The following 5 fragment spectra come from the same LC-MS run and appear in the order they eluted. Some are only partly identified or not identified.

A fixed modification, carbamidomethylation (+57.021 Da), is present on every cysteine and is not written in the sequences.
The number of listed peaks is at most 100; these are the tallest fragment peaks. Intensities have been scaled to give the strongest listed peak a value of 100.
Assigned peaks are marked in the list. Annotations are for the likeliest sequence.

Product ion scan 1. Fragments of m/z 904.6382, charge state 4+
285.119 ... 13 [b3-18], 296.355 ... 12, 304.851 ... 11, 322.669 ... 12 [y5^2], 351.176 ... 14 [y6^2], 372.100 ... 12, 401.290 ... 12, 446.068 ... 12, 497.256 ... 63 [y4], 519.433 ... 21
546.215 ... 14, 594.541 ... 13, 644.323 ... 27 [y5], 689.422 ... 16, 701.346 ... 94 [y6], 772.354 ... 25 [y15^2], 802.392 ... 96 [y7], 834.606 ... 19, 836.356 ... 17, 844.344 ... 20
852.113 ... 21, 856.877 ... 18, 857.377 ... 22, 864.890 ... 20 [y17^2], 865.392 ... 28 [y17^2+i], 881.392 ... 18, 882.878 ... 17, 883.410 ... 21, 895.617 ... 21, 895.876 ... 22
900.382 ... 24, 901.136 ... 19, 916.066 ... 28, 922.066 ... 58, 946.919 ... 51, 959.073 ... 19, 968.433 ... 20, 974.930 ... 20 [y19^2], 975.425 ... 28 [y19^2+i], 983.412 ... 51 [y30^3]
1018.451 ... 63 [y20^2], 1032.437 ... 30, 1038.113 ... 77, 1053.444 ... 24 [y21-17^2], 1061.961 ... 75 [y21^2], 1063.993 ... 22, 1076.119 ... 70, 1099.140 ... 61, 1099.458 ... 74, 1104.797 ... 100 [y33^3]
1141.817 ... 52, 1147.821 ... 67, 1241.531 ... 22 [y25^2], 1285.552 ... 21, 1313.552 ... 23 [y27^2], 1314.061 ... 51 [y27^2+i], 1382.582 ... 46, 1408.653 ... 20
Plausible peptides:
* SSQSNYGQHGSGSSQSSGYGQHGSSSGQTTGFGQHR picked at isotope +1 (good, 90%)
PTMs: none
Theoretical neutral mass: 3613.5187 Da
Backbone bonds with an ion: 13 of 35

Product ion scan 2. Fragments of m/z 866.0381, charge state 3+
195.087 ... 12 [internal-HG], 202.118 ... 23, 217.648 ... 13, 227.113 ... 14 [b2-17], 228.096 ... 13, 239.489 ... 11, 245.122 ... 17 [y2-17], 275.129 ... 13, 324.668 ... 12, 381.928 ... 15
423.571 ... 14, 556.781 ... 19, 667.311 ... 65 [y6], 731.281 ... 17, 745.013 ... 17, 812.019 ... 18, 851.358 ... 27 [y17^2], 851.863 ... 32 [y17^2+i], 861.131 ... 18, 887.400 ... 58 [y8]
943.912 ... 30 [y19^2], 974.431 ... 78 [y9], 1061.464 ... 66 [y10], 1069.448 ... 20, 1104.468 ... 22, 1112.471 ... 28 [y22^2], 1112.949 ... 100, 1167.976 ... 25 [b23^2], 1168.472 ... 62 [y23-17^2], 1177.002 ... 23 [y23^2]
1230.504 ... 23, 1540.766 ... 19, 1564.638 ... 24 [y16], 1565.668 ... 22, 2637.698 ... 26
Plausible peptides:
* SRQ(deam)SSYGQHGSGSSQSSGYGQYGSR (tentative, 55%)
* SR(cit)QSSYGQHGSGSSQSSGYGQYGSR (speculative, 15%)
* SRQSSYGQ(deam)HGSGSSQSSGYGQYGSR (speculative, 15%)

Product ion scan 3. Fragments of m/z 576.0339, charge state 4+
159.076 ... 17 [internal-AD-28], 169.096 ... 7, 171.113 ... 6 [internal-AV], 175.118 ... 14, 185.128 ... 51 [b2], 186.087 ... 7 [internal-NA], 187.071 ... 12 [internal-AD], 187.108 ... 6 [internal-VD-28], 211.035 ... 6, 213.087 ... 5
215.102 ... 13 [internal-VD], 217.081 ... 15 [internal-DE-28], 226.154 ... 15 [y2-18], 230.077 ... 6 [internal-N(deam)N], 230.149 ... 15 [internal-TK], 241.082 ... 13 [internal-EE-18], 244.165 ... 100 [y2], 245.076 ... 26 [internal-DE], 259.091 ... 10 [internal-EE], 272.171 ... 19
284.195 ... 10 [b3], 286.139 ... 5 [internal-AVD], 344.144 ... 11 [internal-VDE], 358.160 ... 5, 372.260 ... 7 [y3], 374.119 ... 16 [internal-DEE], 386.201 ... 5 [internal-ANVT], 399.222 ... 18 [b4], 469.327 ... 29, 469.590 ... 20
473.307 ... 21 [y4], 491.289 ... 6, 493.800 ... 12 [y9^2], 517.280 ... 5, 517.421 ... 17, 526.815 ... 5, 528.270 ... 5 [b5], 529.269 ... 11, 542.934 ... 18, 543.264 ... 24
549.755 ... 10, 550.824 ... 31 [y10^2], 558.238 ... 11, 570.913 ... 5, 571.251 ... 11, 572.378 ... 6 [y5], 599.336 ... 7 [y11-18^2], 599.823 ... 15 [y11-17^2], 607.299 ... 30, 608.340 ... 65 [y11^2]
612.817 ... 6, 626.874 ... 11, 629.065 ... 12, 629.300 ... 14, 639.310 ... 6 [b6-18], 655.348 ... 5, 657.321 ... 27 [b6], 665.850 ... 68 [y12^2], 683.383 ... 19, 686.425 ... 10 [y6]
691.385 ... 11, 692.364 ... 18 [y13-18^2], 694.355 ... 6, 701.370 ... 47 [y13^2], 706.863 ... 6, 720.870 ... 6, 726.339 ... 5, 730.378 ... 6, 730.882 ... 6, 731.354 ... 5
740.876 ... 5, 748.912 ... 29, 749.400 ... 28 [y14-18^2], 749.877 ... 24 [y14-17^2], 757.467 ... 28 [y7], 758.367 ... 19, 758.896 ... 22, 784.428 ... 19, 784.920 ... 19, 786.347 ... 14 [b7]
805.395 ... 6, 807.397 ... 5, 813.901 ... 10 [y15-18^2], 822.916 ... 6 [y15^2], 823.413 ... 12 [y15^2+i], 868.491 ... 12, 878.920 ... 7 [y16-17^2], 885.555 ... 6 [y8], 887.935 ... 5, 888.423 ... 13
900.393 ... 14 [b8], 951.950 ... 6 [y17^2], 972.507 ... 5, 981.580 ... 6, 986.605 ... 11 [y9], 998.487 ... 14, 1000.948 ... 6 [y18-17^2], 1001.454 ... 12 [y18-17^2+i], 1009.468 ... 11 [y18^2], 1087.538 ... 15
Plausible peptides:
* LAVDEEENADN(deam)NTKANVTKPK (good, 85%)
* LAVDEEENADNN(deam)TKANVTKPK (speculative, 10%)
PTMs: deamidation on N11
Theoretical neutral mass: 2300.1132 Da
Backbone bonds with an ion: 18 of 20

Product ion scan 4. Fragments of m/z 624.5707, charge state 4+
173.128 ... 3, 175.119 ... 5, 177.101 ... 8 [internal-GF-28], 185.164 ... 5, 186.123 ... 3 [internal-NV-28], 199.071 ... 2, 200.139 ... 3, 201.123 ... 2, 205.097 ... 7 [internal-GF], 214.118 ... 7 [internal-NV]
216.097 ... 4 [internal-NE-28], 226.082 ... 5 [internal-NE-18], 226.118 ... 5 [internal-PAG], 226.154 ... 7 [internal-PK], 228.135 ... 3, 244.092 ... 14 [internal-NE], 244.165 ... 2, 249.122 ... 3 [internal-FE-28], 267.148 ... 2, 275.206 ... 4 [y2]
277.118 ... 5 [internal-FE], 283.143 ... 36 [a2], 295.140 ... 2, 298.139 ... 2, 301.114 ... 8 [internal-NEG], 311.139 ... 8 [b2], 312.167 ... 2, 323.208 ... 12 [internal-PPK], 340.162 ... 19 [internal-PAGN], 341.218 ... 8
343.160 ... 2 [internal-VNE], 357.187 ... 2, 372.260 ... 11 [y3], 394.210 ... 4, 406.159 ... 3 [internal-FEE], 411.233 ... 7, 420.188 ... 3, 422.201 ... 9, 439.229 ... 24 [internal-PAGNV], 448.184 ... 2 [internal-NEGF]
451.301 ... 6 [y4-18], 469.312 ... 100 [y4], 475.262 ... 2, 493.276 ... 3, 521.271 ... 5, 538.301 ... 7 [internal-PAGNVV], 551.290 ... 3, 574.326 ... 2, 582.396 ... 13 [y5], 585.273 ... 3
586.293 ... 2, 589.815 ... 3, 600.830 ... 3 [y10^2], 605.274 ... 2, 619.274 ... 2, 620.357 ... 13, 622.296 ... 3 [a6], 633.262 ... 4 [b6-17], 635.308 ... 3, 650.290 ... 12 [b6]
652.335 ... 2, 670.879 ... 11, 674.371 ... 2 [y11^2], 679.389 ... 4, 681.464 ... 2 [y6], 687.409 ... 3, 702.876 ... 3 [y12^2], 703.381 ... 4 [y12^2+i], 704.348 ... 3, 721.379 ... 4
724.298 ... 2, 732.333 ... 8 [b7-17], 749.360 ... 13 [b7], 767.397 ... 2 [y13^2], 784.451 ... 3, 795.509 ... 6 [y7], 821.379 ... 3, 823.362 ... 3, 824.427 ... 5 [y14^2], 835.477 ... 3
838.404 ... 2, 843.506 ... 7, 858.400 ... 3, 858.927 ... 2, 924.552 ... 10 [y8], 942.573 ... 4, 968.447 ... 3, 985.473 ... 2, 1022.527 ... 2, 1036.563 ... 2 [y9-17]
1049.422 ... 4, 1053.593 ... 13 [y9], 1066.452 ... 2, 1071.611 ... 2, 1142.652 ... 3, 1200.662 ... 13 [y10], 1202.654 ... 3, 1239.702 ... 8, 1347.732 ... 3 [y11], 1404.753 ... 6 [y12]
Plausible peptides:
* YFPAGNVVNEGFFEENVLPPKK (firm, 99%)
PTMs: none
Theoretical neutral mass: 2494.2533 Da
Backbone bonds with an ion: 16 of 21

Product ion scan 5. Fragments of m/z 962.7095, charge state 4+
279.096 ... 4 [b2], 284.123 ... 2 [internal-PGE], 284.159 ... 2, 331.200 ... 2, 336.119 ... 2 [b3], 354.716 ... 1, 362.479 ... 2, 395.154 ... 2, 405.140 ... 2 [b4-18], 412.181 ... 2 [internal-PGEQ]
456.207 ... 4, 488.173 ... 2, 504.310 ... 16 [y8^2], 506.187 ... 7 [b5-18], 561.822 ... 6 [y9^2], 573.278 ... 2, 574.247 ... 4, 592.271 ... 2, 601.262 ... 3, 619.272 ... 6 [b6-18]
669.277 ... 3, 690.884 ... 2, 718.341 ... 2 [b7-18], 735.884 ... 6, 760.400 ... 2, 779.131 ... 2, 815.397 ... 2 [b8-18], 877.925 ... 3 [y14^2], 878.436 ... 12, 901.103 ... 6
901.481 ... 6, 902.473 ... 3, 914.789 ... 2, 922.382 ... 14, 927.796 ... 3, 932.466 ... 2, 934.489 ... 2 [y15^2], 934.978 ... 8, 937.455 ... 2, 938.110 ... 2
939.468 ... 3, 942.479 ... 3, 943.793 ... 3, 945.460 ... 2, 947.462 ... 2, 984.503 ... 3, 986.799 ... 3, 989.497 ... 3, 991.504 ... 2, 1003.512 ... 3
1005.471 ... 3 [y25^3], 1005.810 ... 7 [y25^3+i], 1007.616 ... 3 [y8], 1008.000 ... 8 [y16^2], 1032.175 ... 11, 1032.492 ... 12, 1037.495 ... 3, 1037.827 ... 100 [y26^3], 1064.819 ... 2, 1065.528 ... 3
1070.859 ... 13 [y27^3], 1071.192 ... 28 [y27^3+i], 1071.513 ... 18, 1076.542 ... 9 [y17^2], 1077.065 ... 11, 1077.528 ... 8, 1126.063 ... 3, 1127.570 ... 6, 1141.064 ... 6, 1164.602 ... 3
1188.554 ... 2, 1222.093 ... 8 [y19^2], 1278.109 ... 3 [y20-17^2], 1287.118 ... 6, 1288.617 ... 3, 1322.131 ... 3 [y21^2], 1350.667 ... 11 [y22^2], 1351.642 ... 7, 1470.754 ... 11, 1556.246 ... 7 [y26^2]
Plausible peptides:
* YDGSTIVPGEQGAEYQHFIQQCTDDVRLFAFVR picked at isotope +1 (good, 90%)
PTMs: only the fixed ones
Theoretical neutral mass: 3845.8108 Da
Backbone bonds with an ion: 14 of 32

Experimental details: Organism(s): Homo sapiens. Sample conditions: material: extracellular vesicles from monocyte-derived macrophages. Proteins were cut into peptides with trypsin. Fragmentation method: HCD.